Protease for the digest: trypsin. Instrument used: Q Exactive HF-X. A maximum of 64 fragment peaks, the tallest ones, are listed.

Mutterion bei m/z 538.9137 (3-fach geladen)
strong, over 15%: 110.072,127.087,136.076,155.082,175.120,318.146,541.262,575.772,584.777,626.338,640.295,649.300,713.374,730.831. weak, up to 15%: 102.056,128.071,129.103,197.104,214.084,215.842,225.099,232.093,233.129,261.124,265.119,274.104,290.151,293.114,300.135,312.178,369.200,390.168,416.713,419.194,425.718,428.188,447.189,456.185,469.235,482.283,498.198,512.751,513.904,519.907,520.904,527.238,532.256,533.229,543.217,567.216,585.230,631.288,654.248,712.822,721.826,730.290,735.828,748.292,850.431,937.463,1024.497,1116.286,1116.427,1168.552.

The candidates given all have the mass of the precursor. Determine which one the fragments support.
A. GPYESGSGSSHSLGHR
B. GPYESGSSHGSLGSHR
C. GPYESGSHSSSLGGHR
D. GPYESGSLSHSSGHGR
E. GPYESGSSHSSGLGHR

GPYESGSSHSSGLGHR, option E.

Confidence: 99%
Explained peaks: 127.087 [a(2)]; 155.082 [b(2)]; 584.777 [y(12)++]; 730.831 [y(14)++]; 713.374 [y(7)]; 649.300 [y(13)++]; 136.076 [immonium Y]; 640.295 [y(13)-H2O++]; 110.072 [immonium H]; 175.120 [y(1)]; 626.338 [y(6)]; 541.262 [y(11)++]; 575.772 [y(12)-H2O++]; 318.146 [b(3)]; 850.431 [y(8)]; 290.151 [a(3)]; 233.129 [internal PY-CO]; 425.718 [y(8)++]; 519.907 [y(15)+++]; 265.119 [internal YE-CO]; 721.826 [y(14)-H2O++]; 369.200 [y(3)]; 1168.552 [y(12)]; 293.114 [internal YE]; 937.463 [y(9)]; 512.751 [y(10)++]; 469.235 [y(9)++]; 300.135 [b(3)-H2O]; 225.099 [internal SH]; 447.189 [b(4)]; 416.713 [y(8)-H2O++]; 261.124 [internal PY]; 532.256 [y(11)-H2O++]; 482.283 [y(4)]; 1024.497 [y(10)]; 232.093 [internal SGS]; 312.178 [y(2)]; 214.084 [internal SGS-H2O]; 419.194 [a(4)]; 390.168 [internal PYE]; 102.056 [immonium E]; 274.104 [internal ESG]; 197.104 [internal SH-CO]